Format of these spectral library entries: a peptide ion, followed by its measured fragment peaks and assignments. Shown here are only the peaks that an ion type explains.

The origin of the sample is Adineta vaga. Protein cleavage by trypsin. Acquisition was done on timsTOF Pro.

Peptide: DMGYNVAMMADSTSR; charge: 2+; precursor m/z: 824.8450
219.079   2 a_2
247.075   3 b_2
304.095   13 b_3
335.136   6 internal-GYN
363.199   2 y_3
377.183   2 internal-YNV
434.205   3 internal-GYNV
439.165   10 a_4
449.155   2 internal-MMAD
450.232   9 y_4
466.177   2 internal-MGYN
467.160   8 b_4
548.229   4 y_5-NH3
553.211   2 a_5
563.193   2 b_5-H2O
564.176   11 b_5-NH3
565.258   12 y_5
581.204   16 b_5
636.295   30 y_6
652.279   7 a_6
662.262   3 b_6-H2O
663.245   13 b_6-NH3
680.271   33 b_6
723.314   3 a_7
751.309   14 b_7
767.335   50 y_7
882.347   6 b_8
898.376   56 y_8
952.395   2 y_9-NH3
969.413   100 y_9
1013.387   3 b_9
1068.481   23 y_10
1182.523   27 y_11
1345.594   4 y_12
1384.592   2 y_13-H2O
1402.609   5 y_13
1648.680   7 precursor
Assignment confidence: firm, 99%